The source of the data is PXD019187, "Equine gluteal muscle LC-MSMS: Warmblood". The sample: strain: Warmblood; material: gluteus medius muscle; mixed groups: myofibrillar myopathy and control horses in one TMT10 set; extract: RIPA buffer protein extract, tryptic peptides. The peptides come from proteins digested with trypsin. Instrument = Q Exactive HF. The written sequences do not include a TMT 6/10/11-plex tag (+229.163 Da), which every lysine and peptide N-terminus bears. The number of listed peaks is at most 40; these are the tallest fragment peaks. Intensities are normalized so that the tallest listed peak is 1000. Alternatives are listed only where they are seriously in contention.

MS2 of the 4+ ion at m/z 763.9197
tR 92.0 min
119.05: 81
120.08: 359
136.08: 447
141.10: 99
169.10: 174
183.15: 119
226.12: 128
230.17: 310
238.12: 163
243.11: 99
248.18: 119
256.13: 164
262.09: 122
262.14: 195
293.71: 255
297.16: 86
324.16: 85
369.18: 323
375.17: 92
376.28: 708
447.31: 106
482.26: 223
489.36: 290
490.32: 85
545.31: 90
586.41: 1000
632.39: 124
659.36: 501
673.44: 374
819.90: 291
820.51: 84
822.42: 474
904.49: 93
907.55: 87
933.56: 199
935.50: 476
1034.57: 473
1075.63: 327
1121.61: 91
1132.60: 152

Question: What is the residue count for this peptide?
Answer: 23 amino acid residues.

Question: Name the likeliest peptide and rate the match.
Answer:
  ESVNYLVSQQNM[+15.9949]LLIPASFSPLK, probability 99%

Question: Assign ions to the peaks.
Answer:
  120.08 imm. F
  136.08 imm. Y
  141.10 internal PA-CO
  169.10 internal PA
  230.17 intact tag
  238.12 internal PAS-H2O
  243.11 internal QN
  256.13 internal PAS
  262.09 internal NM[+15.9949]
  293.71 y3++
  375.17 internal NM[+15.9949]L
  376.28 y1
  489.36 y2
  545.31 b3
  586.41 y3
  659.36 b4
  673.44 y4
  820.51 y5
  822.42 b5
  907.55 y6
  935.50 b6
  1034.57 b7
  1075.63 y8
  1121.61 b8

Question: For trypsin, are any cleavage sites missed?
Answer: The peptide contains none.